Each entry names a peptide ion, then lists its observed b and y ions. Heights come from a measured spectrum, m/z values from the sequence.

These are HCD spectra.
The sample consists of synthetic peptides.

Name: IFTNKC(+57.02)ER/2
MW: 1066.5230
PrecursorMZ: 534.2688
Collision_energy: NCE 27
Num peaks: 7
175.119 13 y1
261.160 28 b2
404.193 63 y6^2
464.192 15 y3
477.727 100 y7^2
706.330 19 y5
807.378 88 y6

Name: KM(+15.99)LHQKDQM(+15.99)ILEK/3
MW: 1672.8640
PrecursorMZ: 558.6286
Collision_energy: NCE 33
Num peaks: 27
147.113 100 y1
195.114 13 b3^2
263.644 6 b4^2
276.155 43 y2
327.673 16 b5^2
389.239 32 y3
391.721 19 b6^2
449.234 28 b7^2
502.324 21 y4
510.773 19 y8^2
513.263 10 b8^2
526.281 59 b4
574.803 15 y9^2
586.781 27 b9^2
643.323 87 b10^2
643.332 87 y10^2
649.359 10 y5
654.339 32 b5
699.865 67 b11^2
699.874 67 y11^2
764.387 28 b12^2
773.392 51 y12^2
777.417 18 y6
892.444 47 y7
897.461 10 b7
1020.539 20 y8
1148.598 9 y9

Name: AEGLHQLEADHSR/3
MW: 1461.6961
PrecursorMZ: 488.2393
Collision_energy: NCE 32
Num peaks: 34
175.119 11 y1
200.109 21 y3^2
201.087 49 b2
254.629 1 b5^2
257.622 11 y4^2
258.108 25 b3
262.151 22 y2
293.141 16 y5^2
318.659 3 b6^2
357.662 4 y6^2
371.193 2 b4
375.201 1 b7^2
399.210 79 y3
414.204 5 y7^2
439.722 2 b8^2
478.233 8 y8^2
508.251 11 b5
514.237 31 y4
546.763 100 y9^2
585.274 57 y5
601.283 2 b11^2
603.305 8 y10^2
631.815 87 y11^2
636.310 12 b6
644.799 1 b12^2
696.337 33 y12^2
714.317 46 y6
749.394 11 b7
827.401 48 y7
878.437 7 b8
949.474 1 b9
955.459 39 y8
1064.501 3 b10
1092.518 3 y9

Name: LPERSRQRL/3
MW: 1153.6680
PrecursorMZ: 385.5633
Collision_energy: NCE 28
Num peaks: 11
211.144 2 b2
286.685 1 y4^2
330.201 5 y5^2
340.187 3 b3
370.214 4 b6^2
408.252 13 y6^2
416.262 2 y3
434.243 1 b7^2
472.773 9 y7^2
512.294 11 b8^2
521.299 100 y8^2